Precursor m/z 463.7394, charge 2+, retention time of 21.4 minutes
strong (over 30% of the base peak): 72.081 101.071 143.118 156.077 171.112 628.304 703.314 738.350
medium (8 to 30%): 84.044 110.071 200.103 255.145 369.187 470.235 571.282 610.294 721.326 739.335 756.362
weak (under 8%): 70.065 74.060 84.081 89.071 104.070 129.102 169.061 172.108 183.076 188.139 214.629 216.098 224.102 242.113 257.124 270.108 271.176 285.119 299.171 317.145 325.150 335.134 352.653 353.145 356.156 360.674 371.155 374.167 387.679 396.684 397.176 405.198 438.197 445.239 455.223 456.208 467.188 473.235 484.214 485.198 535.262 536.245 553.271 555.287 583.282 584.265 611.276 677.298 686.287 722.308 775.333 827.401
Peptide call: VAQGTTNVH (prob. 0.99)
Modified residues: none | Elemental formula: C38H63N13O14 | Calculated monoisotopic mass: 925.4617 Da | Explained intensity: 77% | Bonds covered: 8 of 8 | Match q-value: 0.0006 | Protein: Proliferation marker protein Ki-67 (MKI67, P46013) | Location: 175-183 | Species: Homo sapiens | Observed mass: 925.464 Da | Residues the ladder does not order: none
Peak identities: [(72.081, "immonium V"), (74.060, "immonium T"), (84.044, "immonium Q-NH3"), (101.071, "immonium Q"), (110.071, "immonium H"), (143.118, "a(2)"), (156.077, "y(1)"), (171.112, "b(2)"), (172.108, "int(AQ-CO)"), (200.103, "int(AQ)"), (216.098, "int(TN)"), (255.145, "y(2)"), (257.124, "int(AQG)"), (271.176, "a(3)"), (299.171, "b(3)"), (317.145, "int(TTN)"), (369.187, "y(3)"), (374.167, "int(GTTN)"), (405.198, "y(8)-H2O(2+)"), (455.223, "prec-NH3(2+)"), (470.235, "y(4)"), (553.271, "y(5)-H2O"), (571.282, "y(5)"), (610.294, "y(6)-H2O"), (611.276, "y(6)-NH3"), (628.304, "y(6)"), (738.350, "y(7)-H2O"), (739.335, "y(7)-NH3"), (756.362, "y(7)"), (827.401, "y(8)")]

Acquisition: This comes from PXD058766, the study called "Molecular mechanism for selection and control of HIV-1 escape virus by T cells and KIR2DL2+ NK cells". Species in the dataset: Homo sapiens and Human immunodeficiency virus 1. Conditions of this sample: strain: CD4.221-C*12:02; material: B lymphoblastoid cells; treatment: HIV-1 NL4-3 infection; genotype: virus wild type; time: 3 days post infection; extract: HLA class I peptides (W6/32 immunoprecipitation); fraction: odd fraction pool. Take into account that no protease digestion was applied to these peptides. The instrument in this experiment was Q Exactive HF.